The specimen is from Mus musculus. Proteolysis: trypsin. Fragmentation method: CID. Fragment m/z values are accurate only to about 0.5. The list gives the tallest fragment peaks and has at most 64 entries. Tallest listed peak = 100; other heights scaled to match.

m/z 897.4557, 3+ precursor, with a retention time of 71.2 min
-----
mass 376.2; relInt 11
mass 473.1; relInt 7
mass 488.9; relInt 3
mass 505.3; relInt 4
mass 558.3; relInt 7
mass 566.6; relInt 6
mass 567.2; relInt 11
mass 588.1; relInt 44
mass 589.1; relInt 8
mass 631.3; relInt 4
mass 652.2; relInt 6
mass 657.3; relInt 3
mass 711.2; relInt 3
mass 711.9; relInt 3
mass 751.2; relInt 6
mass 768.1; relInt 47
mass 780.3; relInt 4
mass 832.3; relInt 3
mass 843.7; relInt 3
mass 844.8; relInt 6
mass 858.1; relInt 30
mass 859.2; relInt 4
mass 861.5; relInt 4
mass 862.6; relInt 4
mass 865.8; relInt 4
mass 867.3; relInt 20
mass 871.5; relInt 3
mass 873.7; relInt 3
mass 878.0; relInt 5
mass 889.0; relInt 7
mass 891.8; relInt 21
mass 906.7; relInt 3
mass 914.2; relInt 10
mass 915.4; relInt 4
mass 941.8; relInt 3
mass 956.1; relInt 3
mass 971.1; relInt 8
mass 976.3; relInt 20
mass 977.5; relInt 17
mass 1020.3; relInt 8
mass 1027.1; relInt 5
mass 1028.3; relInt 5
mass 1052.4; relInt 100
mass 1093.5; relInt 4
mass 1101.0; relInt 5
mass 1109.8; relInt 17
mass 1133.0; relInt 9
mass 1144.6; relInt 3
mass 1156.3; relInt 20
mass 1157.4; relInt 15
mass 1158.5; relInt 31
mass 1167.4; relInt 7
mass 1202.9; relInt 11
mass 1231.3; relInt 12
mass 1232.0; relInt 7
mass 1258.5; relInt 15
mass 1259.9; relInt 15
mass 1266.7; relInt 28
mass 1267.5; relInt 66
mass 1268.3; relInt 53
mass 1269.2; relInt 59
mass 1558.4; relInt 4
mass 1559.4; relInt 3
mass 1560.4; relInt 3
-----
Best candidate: [+229.1629]-GGEDYYLELC[+57.0215]ERPVQFEK[+229.1629]
Confidence: almost certain
Chemical formula: C115[13C]8H186N26[15N]2O37S
Calculated monoisotopic mass: 2689.3463 Da
Precursor mass error: -0.4 ppm
Explained intensity: 60%
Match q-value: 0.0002
Source protein: Regulator of MON1-CCZ1 complex (Rmc1, Q8VC42)
Residues: 2-19
Organism: Mus musculus
Neutral mass: 2689.345 Da
Fragment assignments:
-----
mass 376.2; relInt 11; annotation y1+
mass 473.1; relInt 7; annotation b3+
mass 488.9; relInt 3; annotation unknown
mass 505.3; relInt 4; annotation y2+
mass 558.3; relInt 7; annotation unknown
mass 566.6; relInt 6; annotation unknown
mass 567.2; relInt 11; annotation y7++
mass 588.1; relInt 44; annotation b4+
mass 589.1; relInt 8; annotation b4+ isotope
mass 631.3; relInt 4; annotation y8++
mass 652.2; relInt 6; annotation y3+
mass 657.3; relInt 3; annotation unknown
mass 711.2; relInt 3; annotation y9++
mass 711.9; relInt 3; annotation unknown
mass 751.2; relInt 6; annotation b5+
mass 768.1; relInt 47; annotation y10++
mass 780.3; relInt 4; annotation y4+
mass 832.3; relInt 3; annotation y11++
mass 843.7; relInt 3; annotation unknown
mass 844.8; relInt 6; annotation unknown
mass 858.1; relInt 30; annotation b12++
mass 859.2; relInt 4; annotation unknown
mass 861.5; relInt 4; annotation unknown
mass 862.6; relInt 4; annotation unknown
mass 865.8; relInt 4; annotation unknown
mass 867.3; relInt 20; annotation unknown
mass 871.5; relInt 3; annotation unknown
mass 873.7; relInt 3; annotation unknown
mass 878.0; relInt 5; annotation unknown
mass 889.0; relInt 7; annotation y12++
mass 891.8; relInt 21; annotation precursor-H2O+++
mass 906.7; relInt 3; annotation unknown
mass 914.2; relInt 10; annotation b6+
mass 915.4; relInt 4; annotation b6+ isotope
mass 941.8; relInt 3; annotation unknown
mass 956.1; relInt 3; annotation b14++
mass 971.1; relInt 8; annotation unknown
mass 976.3; relInt 20; annotation y6+
mass 977.5; relInt 17; annotation unknown
mass 1020.3; relInt 8; annotation unknown
mass 1027.1; relInt 5; annotation unknown
mass 1028.3; relInt 5; annotation unknown
mass 1052.4; relInt 100; annotation y14++
mass 1093.5; relInt 4; annotation b16++
mass 1101.0; relInt 5; annotation unknown
mass 1109.8; relInt 17; annotation y15++
mass 1133.0; relInt 9; annotation unknown
mass 1144.6; relInt 3; annotation unknown
mass 1156.3; relInt 20; annotation b8+
mass 1157.4; relInt 15; annotation b8+ isotope
mass 1158.5; relInt 31; annotation b17++
mass 1167.4; relInt 7; annotation unknown
mass 1202.9; relInt 11; annotation y17++
mass 1231.3; relInt 12; annotation unknown
mass 1232.0; relInt 7; annotation unknown
mass 1258.5; relInt 15; annotation unknown
mass 1259.9; relInt 15; annotation unknown
mass 1266.7; relInt 28; annotation unknown
mass 1267.5; relInt 66; annotation unknown
mass 1268.3; relInt 53; annotation unknown
mass 1269.2; relInt 59; annotation b9+
mass 1558.4; relInt 4; annotation b11+
mass 1559.4; relInt 3; annotation b11+ isotope
mass 1560.4; relInt 3; annotation unknown
-----